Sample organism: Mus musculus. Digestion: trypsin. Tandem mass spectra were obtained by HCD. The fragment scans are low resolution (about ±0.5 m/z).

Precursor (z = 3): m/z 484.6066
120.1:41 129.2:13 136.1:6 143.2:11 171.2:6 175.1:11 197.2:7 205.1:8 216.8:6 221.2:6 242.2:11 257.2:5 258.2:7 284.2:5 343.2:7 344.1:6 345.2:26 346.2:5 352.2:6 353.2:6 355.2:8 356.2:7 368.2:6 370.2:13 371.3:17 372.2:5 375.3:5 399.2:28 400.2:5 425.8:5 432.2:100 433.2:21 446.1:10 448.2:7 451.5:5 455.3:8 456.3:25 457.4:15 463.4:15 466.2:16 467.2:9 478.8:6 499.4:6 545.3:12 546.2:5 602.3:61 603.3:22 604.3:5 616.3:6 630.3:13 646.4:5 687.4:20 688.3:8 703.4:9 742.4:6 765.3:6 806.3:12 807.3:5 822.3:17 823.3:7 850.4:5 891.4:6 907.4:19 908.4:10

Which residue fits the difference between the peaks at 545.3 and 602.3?
The gap equals 57.0 and corresponds to glycine (G), which has a residue mass of 57.0.

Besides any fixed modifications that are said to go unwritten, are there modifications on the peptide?
Yes, it has oxidation on M8.

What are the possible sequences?
KSGLLFGM(ox)GLSGIR
Probability correct: 0.99
Runners-up: n/a

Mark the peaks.
120.1 is immonium F | 175.1 is y1 | 345.2 is y3 | 352.2 is b7++ | 368.2 is b4-H2O | 375.3 is y7++ | 425.8 is b8++ | 432.2 is y4 | 433.2 is y4 13C | 499.4 is b5 | 545.3 is y5 | 546.2 is y5 13C | 602.3 is y6 | 603.3 is y6 13C | 630.3 is b13-H2O++ | 646.4 is b6 | 703.4 is b7 | 806.3 is y8 | 807.3 is y8 13C | 850.4 is b8 | 907.4 is b9 | 908.4 is b9 13C